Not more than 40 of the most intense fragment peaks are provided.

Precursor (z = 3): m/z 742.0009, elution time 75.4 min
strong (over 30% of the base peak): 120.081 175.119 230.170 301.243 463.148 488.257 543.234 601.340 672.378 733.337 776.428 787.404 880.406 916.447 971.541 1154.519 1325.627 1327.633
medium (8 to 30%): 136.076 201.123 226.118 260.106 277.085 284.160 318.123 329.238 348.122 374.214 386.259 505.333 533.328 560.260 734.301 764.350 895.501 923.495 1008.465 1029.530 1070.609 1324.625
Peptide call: M(ox)EADISAMQSDLEDAINAQR, probability 99%
Precursor error: +1.1 ppm
Intensity explained: 36%
Bond coverage: 12 of 19
Stretches of unproven order: M1-E2, I5-A7, M8-D11, A18-Q19
Peak assignments: 175.119 is y1, 277.085 is b2, 348.122 is b3, 374.214 is y3, 463.148 is b4, 488.257 is y4, 601.340 is y5, 672.378 is y6, 734.301 is b7, 787.404 is y7, 916.447 is y8, 1029.530 is y9

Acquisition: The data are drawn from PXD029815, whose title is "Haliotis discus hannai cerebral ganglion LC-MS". The sample comes from Haliotis discus hannai. Sample details: run type: fraction series; material: cerebral ganglion; time of day: 00:00 (group D) and 12:00 (group L) mixed in TMT set. Proteins were subjected to digestion with trypsin. Mass spectrometer LTQ FT, fragmentation HCD.